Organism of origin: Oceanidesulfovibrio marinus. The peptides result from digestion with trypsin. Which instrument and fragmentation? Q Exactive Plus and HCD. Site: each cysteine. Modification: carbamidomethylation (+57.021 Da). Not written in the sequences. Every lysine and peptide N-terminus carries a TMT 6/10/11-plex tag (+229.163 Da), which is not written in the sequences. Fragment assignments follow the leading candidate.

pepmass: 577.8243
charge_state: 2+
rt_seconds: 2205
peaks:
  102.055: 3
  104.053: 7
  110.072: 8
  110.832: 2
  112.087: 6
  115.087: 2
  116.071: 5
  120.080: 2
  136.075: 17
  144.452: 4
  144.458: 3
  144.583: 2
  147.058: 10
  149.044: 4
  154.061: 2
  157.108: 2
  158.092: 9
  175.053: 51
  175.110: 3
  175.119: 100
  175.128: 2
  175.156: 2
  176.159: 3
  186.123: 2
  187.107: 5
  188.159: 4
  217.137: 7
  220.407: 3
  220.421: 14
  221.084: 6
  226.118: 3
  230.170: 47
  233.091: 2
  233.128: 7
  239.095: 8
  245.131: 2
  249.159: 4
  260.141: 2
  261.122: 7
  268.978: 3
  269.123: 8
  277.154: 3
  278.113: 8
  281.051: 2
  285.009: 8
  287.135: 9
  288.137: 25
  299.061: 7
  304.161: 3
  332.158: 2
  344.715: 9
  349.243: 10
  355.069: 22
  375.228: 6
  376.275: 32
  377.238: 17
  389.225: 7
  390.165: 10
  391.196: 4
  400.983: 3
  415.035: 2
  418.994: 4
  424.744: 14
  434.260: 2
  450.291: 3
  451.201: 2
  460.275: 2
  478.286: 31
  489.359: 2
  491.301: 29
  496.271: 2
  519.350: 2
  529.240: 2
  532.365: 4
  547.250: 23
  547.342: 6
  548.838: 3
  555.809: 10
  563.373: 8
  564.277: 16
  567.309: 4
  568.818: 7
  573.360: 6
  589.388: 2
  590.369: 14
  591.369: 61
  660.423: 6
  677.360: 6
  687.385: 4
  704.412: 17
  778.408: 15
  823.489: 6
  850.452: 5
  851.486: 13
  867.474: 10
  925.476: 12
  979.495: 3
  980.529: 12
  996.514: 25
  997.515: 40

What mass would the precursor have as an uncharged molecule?
The neutral mass is 1153.634 Da, from (m/z − 1.00728) × 2.

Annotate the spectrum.
y1 (175.119), y2 (304.161), y4 (564.277), y5 (677.360), y6 (778.408), b1 (377.238), b2 (478.286), b3 (591.369), b5 (851.486), b6 (980.529), y1-H2O (157.108), y1-NH3 (158.092), y2-NH3 (287.135), y4-NH3 (547.250), b2-H2O (460.275), b3-H2O (573.360), a1 (349.243), a2 (450.291), a3 (563.373), a5 (823.489), precursor-H2O++ (568.818), internal PYE (390.165), E immonium (102.055), R-NH3 immonium (112.087), F immonium (120.080), Y immonium (136.075), tag ion (230.170)

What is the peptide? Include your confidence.
FTIPYER [good]

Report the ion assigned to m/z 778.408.
The peak at m/z 778.408 comes from y6, that is, the last 6 residues (TIPYER), charge 1+.